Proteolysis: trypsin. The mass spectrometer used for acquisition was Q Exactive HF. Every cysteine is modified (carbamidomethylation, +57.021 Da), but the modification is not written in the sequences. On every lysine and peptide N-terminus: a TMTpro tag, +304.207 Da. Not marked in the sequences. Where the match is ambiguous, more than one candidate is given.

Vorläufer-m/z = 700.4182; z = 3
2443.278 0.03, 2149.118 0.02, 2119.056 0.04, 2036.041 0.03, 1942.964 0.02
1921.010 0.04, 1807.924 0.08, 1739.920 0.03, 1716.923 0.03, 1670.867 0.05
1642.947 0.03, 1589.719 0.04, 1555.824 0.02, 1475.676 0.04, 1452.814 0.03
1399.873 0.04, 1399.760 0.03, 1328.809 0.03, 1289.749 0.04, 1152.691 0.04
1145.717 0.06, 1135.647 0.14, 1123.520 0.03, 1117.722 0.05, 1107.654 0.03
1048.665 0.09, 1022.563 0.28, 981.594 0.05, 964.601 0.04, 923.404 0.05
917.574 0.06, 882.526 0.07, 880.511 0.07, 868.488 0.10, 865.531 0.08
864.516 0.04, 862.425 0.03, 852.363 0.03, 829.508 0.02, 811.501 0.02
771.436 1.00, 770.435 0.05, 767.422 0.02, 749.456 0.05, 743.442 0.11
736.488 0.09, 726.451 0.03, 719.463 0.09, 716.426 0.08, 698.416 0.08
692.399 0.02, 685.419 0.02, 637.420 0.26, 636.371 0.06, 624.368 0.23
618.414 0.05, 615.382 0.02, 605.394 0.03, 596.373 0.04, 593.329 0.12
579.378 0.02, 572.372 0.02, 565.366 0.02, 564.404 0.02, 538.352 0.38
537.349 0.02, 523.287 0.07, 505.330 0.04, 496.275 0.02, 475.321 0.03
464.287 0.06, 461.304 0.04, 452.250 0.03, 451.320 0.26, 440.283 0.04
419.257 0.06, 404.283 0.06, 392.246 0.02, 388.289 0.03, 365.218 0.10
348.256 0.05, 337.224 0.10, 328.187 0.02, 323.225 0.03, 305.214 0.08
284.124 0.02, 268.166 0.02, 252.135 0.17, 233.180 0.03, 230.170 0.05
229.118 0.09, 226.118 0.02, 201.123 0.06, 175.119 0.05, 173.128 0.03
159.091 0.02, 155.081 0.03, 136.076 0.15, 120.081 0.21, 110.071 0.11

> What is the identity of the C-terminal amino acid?
It is lysine (K).

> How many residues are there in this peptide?
The peptide has 14 residues.

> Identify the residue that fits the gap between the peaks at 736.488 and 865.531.
That is a gap of 129.043, so it matches glutamate (E) (residue mass 129.043).

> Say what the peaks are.
  451.320 y1
  538.352 y2
  637.420 y3
  736.488 y4
  865.531 y5
  964.601 y6
  1328.809 y10
  404.283 b1
  461.304 b2
  624.368 b3
  771.436 b4
  868.488 b5
  1022.563 b7
  1135.647 b8
  719.463 y4-NH3
  596.373 a3
  743.442 a4
  1107.654 a8
  155.081 int(PG)
  201.123 int(VE-CO)
  229.118 int(VE)
  252.135 int(PPG)
  268.166 int(PGI)
  328.187 int(VEV)
  365.218 int(PPGI)
  464.287 int(PPGIV)
  496.275 int(PGIVE)
  593.329 int(PPGIVE)
  120.081 F immonium
  136.076 Y immonium
  305.214 cleaved tag

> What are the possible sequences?
VGYFPPGIVEVVSK, probability 99%